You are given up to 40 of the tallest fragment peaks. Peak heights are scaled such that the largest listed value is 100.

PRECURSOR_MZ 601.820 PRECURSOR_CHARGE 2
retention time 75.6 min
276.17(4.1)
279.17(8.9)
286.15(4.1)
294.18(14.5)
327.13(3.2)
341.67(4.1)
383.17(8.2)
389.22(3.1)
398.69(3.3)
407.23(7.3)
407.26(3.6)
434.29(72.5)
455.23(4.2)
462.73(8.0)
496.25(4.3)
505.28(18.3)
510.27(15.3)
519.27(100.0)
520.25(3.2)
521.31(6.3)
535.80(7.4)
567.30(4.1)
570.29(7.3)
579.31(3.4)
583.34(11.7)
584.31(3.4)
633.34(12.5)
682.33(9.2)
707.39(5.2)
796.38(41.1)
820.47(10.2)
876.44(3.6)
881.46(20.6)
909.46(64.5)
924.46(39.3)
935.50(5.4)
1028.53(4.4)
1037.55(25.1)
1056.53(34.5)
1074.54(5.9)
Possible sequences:
1. [-17.0265]-QRDLWNIFK | 0.99
Modifications: cyclisation to pyroglutamate on the N-terminus | Molecular formula: C57H83N15O14 | Calculated monoisotopic mass: 1201.6244 Da | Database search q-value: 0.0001 | Protein: L-selectin (SELL, P14151) | Taxon: Homo sapiens
Identified fragments:
mz,ion
294.18,y2
407.26,y3
521.31,y4
707.39,y5
820.47,y6
935.50,y7
383.17,b3
496.25,b4
682.33,b5
341.67,b5 2+
796.38,b6
398.69,b6 2+
909.46,b7
455.23,b7 2+
1056.53,b8
276.17,y2-H2O
520.25,b8-NH3 2+
881.46,a7
1028.53,a8

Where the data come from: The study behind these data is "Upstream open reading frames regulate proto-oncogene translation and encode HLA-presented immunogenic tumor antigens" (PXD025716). This sample is of Homo sapiens origin. The sample: material: CD34-enriched hematopoietic progenitor cells from mobilized blood; clinical group: benign (no hematological malignancy); extract: HLA class I peptides (W6/32 immunoaffinity); method: nano-LC-MS/MS, Orbitrap Fusion Lumos, CID, positive. No protease digestion was performed before the peptides were measured. Fragmentation used: CID.